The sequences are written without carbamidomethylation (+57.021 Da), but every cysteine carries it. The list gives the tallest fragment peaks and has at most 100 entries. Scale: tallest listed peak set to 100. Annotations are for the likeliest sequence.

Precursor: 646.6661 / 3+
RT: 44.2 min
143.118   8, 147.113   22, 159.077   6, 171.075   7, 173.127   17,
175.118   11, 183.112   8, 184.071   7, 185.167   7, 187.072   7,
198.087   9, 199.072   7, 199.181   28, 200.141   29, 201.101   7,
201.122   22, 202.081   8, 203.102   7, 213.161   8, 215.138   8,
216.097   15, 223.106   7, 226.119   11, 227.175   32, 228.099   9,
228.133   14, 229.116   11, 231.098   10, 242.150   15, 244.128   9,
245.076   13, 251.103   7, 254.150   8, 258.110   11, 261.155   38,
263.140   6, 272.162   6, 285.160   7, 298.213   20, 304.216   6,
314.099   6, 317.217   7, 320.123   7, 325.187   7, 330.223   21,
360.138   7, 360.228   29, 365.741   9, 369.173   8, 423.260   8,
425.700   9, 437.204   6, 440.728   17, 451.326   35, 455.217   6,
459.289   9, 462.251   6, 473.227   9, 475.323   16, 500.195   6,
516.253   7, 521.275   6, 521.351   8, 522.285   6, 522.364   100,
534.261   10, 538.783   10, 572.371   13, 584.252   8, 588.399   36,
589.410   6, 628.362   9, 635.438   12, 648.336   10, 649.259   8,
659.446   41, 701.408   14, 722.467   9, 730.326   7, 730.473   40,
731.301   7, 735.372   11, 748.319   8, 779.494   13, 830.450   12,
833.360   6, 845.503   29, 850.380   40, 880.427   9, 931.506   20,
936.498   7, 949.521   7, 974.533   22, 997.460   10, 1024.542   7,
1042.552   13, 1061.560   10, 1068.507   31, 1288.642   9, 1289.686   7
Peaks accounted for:
mz,ion
261.155,y2
360.228,y3
147.113,y1
931.506,y8
701.408,y6
572.371,y5
1042.552,y9-NH3
830.450,y7
459.289,y4
244.128,y2-NH3
649.259,b7-H2O
748.319,b8-H2O
202.081,b3
184.071,b3-H2O
521.275,y9-H2O(2+)
Best match: GGSQSSYVLQTEELVVNK - 99%
Precursor mass error: +1.2 ppm
Bond coverage: 9 of 17
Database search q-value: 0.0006
Species: Homo sapiens
Measured neutral mass: 1936.976 Da
Specificity: one end was not made by the enzyme

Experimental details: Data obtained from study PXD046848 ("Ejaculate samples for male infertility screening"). Sample origin: Homo sapiens. The sample: material: spermatozoa; clinical group: healthy normozoospermic fertile. The proteins were cleaved with trypsin. Acquired on Q Exactive HF.